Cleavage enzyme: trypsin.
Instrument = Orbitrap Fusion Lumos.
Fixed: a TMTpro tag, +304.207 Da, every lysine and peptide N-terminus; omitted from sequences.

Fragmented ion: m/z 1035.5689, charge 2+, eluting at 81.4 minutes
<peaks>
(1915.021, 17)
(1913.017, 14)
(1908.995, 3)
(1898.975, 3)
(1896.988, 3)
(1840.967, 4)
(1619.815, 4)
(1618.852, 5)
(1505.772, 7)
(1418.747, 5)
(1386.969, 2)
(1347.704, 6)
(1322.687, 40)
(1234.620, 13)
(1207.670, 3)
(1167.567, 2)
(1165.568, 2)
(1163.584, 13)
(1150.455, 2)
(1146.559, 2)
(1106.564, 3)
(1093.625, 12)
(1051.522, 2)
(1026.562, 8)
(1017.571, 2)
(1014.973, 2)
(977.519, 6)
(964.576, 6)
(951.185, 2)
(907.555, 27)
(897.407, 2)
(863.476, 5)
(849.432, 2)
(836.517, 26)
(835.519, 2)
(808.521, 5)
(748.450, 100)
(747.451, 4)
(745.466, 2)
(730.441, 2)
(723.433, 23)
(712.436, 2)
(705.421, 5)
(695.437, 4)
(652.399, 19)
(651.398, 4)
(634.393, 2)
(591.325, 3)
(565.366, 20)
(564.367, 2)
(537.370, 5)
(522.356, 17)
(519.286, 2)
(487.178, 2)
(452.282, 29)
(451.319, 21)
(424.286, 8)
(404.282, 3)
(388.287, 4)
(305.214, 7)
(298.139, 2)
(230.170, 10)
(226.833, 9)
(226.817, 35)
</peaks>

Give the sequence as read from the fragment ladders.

The neutral mass is 2069.123 Da for the 2+ precursor at m/z 1035.5689.

y ladder as read from the C-terminus, with water plus a proton (19.018) as the base:
y1 451.319: +432.301 = K(+304.21)
y2 522.356: +71.037 = A
y3 651.398: +129.042 = E
y4 748.450: +97.052 = P
y5 863.476: +115.026 = D
y6 977.519: +114.043 = N
y7 1106.564: +129.045 = E
y8 1163.584: +57.020 = G
y9 1234.620: +71.036 = A
y10 1347.704: +113.084 = L/I
y11 1418.747: +71.043 = A
y12 1505.772: +87.025 = S
y13 1618.852: +113.080 = L/I
Step from the final y ion to the whole peptide (MH+): 451.28 = F with the terminal +304.21

b ladder (N-terminus first), start = proton (1.007):
b1 452.282: +451.275 = F with the terminal +304.21
b2 565.366: +113.084 = L/I
b3 652.399: +87.033 = S
b4 723.433: +71.034 = A
b5 836.517: +113.084 = L/I
b6 907.555: +71.038 = A
b7 964.576: +57.021 = G
b8 1093.625: +129.049 = E
b9 1207.670: +114.045 = N
b10 1322.687: +115.017 = D
b 1619.815: +297.128 = a gap, not read here
Gap from the last b ion to MH+ - H2O: 432.30 = K(+304.21)

The matched peptide is FLSALAGENDPEAK, calculated mass 2069.129 Da. The masses do not tell L from I, so that choice is not read from the ladders.

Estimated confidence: very high, 99%
Interpreted peaks:
y(1)	451.319
y(2)	522.356
y(3)	651.398
y(4)	748.450
y(5)	863.476
y(6)	977.519
y(7)	1106.564
y(8)	1163.584
y(9)	1234.620
y(10)	1347.704
y(11)	1418.747
y(12)	1505.772
y(13)	1618.852
b(1)	452.282
b(2)	565.366
b(3)	652.399
b(4)	723.433
b(5)	836.517
b(6)	907.555
b(7)	964.576
b(8)	1093.625
b(9)	1207.670
b(10)	1322.687
b(13)	1619.815
y(4)-H2O	730.441
y(8)-NH3	1146.559
b(4)-H2O	705.421
a(1)	424.286
a(2)	537.370
a(4)	695.437
a(5)	808.521
p-H2O++	1026.562
internal PEA	298.139
whole tag	305.214